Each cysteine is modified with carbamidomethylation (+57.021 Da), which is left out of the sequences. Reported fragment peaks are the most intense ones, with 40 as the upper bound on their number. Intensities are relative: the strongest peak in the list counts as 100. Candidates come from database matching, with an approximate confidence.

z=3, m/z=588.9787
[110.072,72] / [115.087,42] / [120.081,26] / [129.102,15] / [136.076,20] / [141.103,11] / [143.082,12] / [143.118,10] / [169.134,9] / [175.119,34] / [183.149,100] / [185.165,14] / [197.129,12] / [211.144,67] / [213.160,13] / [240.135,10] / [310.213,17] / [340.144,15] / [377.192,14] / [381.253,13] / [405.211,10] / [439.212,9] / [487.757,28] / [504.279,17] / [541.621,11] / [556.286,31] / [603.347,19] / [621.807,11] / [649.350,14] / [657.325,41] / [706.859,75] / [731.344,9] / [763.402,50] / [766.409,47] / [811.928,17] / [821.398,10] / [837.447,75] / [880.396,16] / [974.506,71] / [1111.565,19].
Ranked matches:
#1 [Carbamyl]-VPLVAMHHAYVVTER (confident, 99%)
PTMs: carbamylation on the N-terminus | Molecular formula: C79H125N23O21S | Error: +0.1 ppm | Intensity explained: 88% | Protein match: Sarcosine dehydrogenase, mitochondrial (SARDH, Q9UL12) | Position in protein: 286-300 | Residues the ladder does not order: T13-E14
Ions assigned:
110.072,imm. H
115.087,a1
136.076,imm. Y
143.082,b1
175.119,y1
183.149,int PL-CO
185.165,int LV-CO
211.144,int PL
213.160,int LV
240.135,b2
310.213,int PLV
340.144,int AMH
381.253,int PLVA
405.211,y3
439.212,int VAMH
487.757,y8++
504.279,y4
541.621,y14+++
556.286,y9++
603.347,y5
621.807,y10++
649.350,int PLVAMH
657.325,y11++
706.859,y12++
763.402,y13++
766.409,y6
811.928,y14++
837.447,y7
974.506,y8
1111.565,y9

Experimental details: The sample material stems from Homo sapiens. Recorded for this sample: material: liver tissue; method: LC-MS/MS, Q Exactive HF. Enzyme used for proteolysis: trypsin. Fragmentation: HCD.